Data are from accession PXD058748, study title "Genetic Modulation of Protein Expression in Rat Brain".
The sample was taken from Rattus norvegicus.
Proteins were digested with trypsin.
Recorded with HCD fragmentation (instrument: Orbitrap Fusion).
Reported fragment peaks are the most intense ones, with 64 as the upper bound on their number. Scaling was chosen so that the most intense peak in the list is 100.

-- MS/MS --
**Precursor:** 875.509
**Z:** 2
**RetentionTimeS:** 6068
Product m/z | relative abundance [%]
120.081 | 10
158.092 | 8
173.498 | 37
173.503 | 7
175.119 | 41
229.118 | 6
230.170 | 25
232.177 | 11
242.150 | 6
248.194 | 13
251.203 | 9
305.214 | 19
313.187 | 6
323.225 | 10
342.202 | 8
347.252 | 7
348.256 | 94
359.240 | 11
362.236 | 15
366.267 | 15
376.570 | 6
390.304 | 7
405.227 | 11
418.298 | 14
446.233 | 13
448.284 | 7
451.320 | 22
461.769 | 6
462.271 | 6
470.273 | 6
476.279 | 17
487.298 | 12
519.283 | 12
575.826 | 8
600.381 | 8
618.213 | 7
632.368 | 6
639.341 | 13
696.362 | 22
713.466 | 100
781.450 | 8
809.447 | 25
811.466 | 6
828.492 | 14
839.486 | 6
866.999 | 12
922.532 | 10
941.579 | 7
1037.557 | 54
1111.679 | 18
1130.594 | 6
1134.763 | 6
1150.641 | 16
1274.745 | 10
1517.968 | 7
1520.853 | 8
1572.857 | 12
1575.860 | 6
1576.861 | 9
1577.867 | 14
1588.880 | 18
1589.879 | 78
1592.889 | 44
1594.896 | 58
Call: [+304.2071]-GNYGLLDLIQALR
Match probability: 99%
Formula: C73[13C]7H133N19[15N]2O22; Calculated mass: 1749.0110 Da; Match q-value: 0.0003; Precursor neutral mass: 1749.003 Da; Order not shown by the fragments: A11-L12
Assignments:
175.119 → y1
359.240 → y3
487.298 → y4
600.381 → y5
713.466 → y6
828.492 → y7
941.579 → y8
1111.679 → y10
1274.745 → y11
362.236 → b1
476.279 → b2
639.341 → b3
696.362 → b4
809.447 → b5
922.532 → b6
1037.557 → b7
1150.641 → b8
158.092 → y1-NH3
470.273 → y4-NH3
811.466 → y7-NH3
448.284 → a2
781.450 → a5
866.999 → precursor-NH3++
313.187 → int IQA
342.202 → int LLD
305.214 → tag ion